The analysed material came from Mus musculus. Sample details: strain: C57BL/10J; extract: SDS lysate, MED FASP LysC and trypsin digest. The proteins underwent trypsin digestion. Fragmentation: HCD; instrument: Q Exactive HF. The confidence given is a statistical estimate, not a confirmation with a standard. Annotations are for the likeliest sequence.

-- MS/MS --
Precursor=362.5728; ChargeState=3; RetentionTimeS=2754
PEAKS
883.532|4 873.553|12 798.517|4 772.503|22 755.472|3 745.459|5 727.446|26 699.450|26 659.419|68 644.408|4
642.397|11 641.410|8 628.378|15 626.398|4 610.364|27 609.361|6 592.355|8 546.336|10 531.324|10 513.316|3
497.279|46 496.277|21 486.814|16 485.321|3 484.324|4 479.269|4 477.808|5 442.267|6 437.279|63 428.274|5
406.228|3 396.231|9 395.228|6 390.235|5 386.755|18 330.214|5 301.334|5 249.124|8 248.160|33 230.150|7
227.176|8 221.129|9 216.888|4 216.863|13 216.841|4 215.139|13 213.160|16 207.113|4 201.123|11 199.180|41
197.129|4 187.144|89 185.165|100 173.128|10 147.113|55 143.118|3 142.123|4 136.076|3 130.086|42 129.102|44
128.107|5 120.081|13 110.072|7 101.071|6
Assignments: y1 +K = 147.113; y4 +SGV = 390.235; y5 +R = 546.336; y6 +I = 659.419; y6^2 = 330.214; y7 +I = 772.503; y7^2 = 386.755; y8 +T = 873.553; y8^2 = 437.279; y9^2 +V = 486.814; b2 +LV = 213.160; y1-H2O = 129.102; y1-NH3 = 130.086; y6-H2O = 641.410; y6-NH3 = 642.397; y7-NH3 = 755.472; y8-H2O^2 = 428.274; y9-H2O^2 = 477.808; a2 = 185.165; internal VT-CO = 173.128; internal TI-CO = 187.144; internal TI-H2O = 197.129; internal II-CO = 199.180; internal VT = 201.123; internal TI = 215.139; internal II = 227.176; internal TIIR = 484.324
Rank 1: LVTIIRSGVK (99%)
Modifications: none
Elemental formula: C49H92N14O13
Theoretical neutral mass: 1084.6968 Da
Share of listed intensity explained: 65%
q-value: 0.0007
Order not shown by the fragments: S7-V9